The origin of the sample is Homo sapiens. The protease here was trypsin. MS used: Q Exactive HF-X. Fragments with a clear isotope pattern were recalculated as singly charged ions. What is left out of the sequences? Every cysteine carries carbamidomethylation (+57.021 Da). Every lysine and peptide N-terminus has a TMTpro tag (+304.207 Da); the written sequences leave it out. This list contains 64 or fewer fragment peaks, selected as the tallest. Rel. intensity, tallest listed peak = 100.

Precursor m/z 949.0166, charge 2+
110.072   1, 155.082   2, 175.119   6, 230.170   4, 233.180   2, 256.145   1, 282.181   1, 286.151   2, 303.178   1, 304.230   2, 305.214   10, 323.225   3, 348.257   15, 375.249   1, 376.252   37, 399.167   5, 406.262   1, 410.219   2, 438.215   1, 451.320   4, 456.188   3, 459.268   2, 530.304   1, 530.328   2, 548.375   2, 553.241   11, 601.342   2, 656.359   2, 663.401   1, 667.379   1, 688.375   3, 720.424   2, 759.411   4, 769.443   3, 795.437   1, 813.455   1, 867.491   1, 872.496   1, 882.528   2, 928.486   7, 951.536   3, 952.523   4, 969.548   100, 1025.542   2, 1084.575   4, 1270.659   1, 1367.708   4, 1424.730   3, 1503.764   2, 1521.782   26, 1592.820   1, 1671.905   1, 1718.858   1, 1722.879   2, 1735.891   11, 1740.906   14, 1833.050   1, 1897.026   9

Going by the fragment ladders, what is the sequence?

Precursor at m/z 949.0166 and 2+, hence neutral mass 1896.019 Da.

From the C-terminus, the y series, with water plus one proton (19.018) as its origin:
y1 175.119: +156.101 = R
y2 303.178: +128.059 = Q
y ion 459.268: +156.090 = a gap, perhaps R, or G + V
y ion 530.304: +71.036 = A
y ion 601.342: +71.038 = A
y ion 688.375: +87.033 = S
y ion 759.411: +71.036 = A
y ion 872.496: +113.085 = L/I
y ion 969.548: +97.052 = P
y ion 1084.575: +115.027 = D
y ion 1270.659: +186.084 = W
y ion 1424.730: +154.071 = a gap, perhaps G + P
y ion 1521.782: +97.052 = P
The last y ion falls 375.24 short of MH+, which corresponds to A with the terminal +304.21

Take a proton (1.007) as the start and read the b series from the N-terminus:
b1 376.252: +375.245 = A with the terminal +304.21
b3 530.328: +154.076 = a gap, perhaps G + P
b5 813.455: +283.127 = a gap, perhaps P + W
b6 928.486: +115.031 = D
b7 1025.542: +97.056 = P

Given the precursor mass, the b ion at 530.328 and the y ion at 1424.730 break bonds that are 57.02 apart: G
Given the precursor mass, the b ion at 530.328 and the y ion at 1270.659 break bonds that are 97.05 apart: P

What the steps support is APGPWDPLASAA<156.090>QR; they leave the rest open. Read L as L or I.

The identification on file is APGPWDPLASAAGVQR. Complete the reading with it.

GV weighs 156.090, for the gap of 156.090.
Total: 1896.018 Da calculated, 1896.019 Da from the precursor.

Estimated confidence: high, 99%
Peak identities: int(PG) (155.08); y1+ (175.12); int(PLA) (282.18); y2-NH3+ (286.15); y2+ (303.18); intact tag (305.21); a1+ (348.26); b1+ (376.25); int(PWD) (399.17); int(PGPW) (438.22); int(GPWD) (456.19); y4+ (459.27); y5+ (530.30); b3+ (530.33); int(PGPWD) (553.24); y6+ (601.34); y7+ (688.38); y8+ (759.41); b5+ (813.46); y9+ (872.50); b6+ (928.49); y10-H2O+ (951.54); y10-NH3+ (952.52); y10+ (969.55); b7+ (1025.54); y11+ (1084.58); y12+ (1270.66); y14+ (1424.73); y15-H2O+ (1503.76); y15+ (1521.78); precursor+ (1897.03)